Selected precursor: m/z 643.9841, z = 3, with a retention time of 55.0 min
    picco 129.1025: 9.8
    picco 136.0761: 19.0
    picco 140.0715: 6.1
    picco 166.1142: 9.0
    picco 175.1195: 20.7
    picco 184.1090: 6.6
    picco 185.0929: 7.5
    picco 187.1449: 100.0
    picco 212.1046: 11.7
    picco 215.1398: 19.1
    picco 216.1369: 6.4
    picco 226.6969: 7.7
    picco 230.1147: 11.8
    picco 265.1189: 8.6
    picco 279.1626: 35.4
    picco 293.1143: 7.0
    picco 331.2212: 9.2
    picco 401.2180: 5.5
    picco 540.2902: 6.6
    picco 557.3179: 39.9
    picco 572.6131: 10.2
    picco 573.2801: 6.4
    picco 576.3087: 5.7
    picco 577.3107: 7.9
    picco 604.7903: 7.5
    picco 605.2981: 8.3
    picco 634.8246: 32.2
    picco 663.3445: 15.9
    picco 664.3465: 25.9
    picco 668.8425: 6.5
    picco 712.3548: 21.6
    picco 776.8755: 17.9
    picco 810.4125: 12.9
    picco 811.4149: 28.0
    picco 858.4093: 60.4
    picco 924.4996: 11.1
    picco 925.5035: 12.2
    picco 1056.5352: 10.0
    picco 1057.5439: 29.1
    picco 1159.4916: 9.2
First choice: TIYESKMIEYDPERR - confident, 99%
PTMs: none
Calculated monoisotopic mass: 1928.9302 Da
Backbone bonds with an ion: 8 of 14
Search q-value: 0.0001
Precursor neutral mass: 1928.930 Da
Annotated peaks:
136.0761	Imm-Y
166.1142	y(2)^2
175.1195	y(1)
187.1449	a(2)
215.1398	b(2)
216.1369	internal SK
265.1189	internal YE-28
279.1626	y(4)^2
293.1143	internal YE
331.2212	y(2)
540.2902	y(4)-17
557.3179	y(4)
604.7903	y(9)^2
668.8425	y(10)^2
712.3548	y(11)^2
776.8755	y(12)^2
858.4093	y(13)^2

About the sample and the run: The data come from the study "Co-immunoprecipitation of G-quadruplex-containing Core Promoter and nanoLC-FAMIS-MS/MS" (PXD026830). The origin of the sample is Homo sapiens. Sample details: strain: HEK293T; material: nuclear extract; extract: pull-down with biotinylated G4-containing core promoter DNA; treatment: vehicle (DMSO). The digesting enzyme was trypsin. Instrument used: Orbitrap Exploris 480. Fragmentation used: HCD.